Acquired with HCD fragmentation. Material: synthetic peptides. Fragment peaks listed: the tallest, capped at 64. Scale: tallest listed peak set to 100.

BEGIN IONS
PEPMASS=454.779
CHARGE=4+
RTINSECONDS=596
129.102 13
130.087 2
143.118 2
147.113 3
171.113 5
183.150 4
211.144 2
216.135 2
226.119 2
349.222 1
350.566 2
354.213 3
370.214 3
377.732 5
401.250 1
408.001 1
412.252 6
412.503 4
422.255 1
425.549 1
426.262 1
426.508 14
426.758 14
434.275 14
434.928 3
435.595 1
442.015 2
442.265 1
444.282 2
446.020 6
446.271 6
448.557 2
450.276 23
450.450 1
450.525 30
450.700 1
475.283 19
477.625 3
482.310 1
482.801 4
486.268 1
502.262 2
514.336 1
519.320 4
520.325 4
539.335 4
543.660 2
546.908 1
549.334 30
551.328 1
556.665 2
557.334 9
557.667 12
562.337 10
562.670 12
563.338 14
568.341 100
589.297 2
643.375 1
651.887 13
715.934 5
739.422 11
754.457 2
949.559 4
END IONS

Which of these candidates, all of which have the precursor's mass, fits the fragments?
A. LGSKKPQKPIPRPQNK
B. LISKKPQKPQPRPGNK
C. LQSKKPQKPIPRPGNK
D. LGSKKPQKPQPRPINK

A, LGSKKPQKPIPRPQNK.

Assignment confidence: 99%
Annotated peaks: y1-18 129.10, y1-17 130.09, a2 143.12, y1 147.11, b2 171.11, internal PI-28 183.15, internal PI 211.14, internal SK 216.14, internal PQ 226.12, internal KPQ 354.21, y6(2+) 370.21, internal GSKK 401.25, y14(4+) 412.25, y14(4+)+i 412.50, y15(4+) 426.51, y7(2+) 426.76, b8(2+) 434.28, y11(3+) 434.93, b12(3+) 444.28, p-18(4+) 450.28, p-17(4+) 450.53, y8(2+) 475.28, y12(3+) 477.63, internal KKPQ 482.31, b9(2+) 482.80, y4 486.27, b5 514.34, b14(3+) 519.32, y13(3+) 520.33, y14(3+) 549.33, b15(3+) 557.33, b15(3+)+i 557.67, y15(3+) 568.34, y11-17(2+) 643.38, y11(2+) 651.89, y12(2+) 715.93, y6 739.42, y8 949.56